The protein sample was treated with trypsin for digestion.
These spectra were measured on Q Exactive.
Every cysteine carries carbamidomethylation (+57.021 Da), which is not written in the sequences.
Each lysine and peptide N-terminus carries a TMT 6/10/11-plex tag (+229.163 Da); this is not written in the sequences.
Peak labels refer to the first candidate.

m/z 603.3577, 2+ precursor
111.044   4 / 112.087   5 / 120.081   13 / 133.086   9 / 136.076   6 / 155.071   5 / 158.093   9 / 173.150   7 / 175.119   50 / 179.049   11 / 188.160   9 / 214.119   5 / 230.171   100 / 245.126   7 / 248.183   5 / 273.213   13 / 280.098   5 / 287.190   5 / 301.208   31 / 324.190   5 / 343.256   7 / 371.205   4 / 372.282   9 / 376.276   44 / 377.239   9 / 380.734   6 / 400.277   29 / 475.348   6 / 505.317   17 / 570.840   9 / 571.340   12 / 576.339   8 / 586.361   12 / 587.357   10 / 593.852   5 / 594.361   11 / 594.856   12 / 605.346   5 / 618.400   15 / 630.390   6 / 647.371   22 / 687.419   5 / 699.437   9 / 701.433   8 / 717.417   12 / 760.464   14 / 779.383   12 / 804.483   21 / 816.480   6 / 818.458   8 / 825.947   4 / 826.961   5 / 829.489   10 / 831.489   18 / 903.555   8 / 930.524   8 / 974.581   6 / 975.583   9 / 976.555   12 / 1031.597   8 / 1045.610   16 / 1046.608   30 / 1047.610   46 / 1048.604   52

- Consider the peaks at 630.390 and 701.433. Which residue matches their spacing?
  The spacing of 71.043 matches alanine (A), whose residue mass is 71.037.

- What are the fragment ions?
  175.119 y1 +R; 630.390 y6; 701.433 y7 +A; 829.489 y8 +Q; 377.239 b1 +F; 576.339 b3 +QA; 647.371 b4 +A; 760.464 b5 +L; 831.489 b6 +A; 1031.597 b8 +LS; 158.093 y1-NH3; 245.126 y2-NH3; 594.361 precursor-H2O(2+); 594.856 precursor-NH3(2+); 112.087 imm. R-NH3; 120.081 imm. F; 230.171 cleaved tag

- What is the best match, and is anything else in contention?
  FQAALALSR [90%]